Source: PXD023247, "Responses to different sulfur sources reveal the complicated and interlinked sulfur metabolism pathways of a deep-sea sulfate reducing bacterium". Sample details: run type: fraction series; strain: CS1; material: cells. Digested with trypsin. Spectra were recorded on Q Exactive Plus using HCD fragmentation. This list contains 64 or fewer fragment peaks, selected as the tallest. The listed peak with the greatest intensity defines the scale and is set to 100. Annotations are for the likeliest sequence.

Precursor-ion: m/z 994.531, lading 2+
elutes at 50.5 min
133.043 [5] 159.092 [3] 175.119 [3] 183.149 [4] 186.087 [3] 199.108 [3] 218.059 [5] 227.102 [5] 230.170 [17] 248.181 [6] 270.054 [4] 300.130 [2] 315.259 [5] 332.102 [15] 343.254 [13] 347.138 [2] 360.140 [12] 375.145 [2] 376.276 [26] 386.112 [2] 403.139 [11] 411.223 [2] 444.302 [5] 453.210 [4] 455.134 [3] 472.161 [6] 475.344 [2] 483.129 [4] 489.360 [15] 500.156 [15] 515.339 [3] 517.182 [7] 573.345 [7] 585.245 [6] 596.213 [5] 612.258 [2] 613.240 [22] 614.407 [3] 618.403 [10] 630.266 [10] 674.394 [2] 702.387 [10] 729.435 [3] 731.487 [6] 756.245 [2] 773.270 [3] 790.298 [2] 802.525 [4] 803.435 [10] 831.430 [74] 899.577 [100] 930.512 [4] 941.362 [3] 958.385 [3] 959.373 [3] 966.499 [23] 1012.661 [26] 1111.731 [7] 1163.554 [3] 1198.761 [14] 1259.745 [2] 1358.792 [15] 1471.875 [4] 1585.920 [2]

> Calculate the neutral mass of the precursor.
Neutral mass: 1987.047 Da; formula: (m/z − 1.00728) × 2.

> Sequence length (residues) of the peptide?
Peptide length = 16 residues.

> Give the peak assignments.
- 133.043: a1+
- 186.087: internal NA
- 218.059: b2+
- 230.170: cleaved tag
- 300.130: internal NAN
- 332.102: b3+
- 347.138: internal C[+57.0215]SV
- 375.145: a4+
- 376.276: y1+
- 386.112: b4-NH3+
- 403.139: b4+
- 411.223: internal PALE
- 489.360: y2+
- 500.156: b5-NH3+
- 517.182: b5+
- 612.258: b6-H2O+
- 613.240: b6-NH3+
- 618.403: y3+
- 630.266: b6+
- 731.487: y4+
- 773.270: b7-NH3+
- 790.298: b7+
- 802.525: y5+
- 899.577: y6+
- 958.385: b9-H2O+
- 959.373: b9-NH3+
- 1012.661: y7+
- 1111.731: y8+
- 1198.761: y9+
- 1358.792: y10+
- 1471.875: y11+
- 1585.920: y12+

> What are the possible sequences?
* C[+57.0215]GNANLC[+57.0215]SVIPALELK[+229.1629]	99%

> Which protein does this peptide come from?
Citramalate synthase (E8L03_14865, A0ABX6NJC9), residues 240 to 255; number of other genes with the same peptide: 1.

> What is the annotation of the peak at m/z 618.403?
Ion y3+ is the peak at m/z 618.403: the last 3 residues (ELK), charge 1+.

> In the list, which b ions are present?
b2, b3, b4, b5, b6 and b7.

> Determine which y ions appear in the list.
y1, y2, y3, y4, y5, y6, y7, y8, y9, y10, y11 and y12.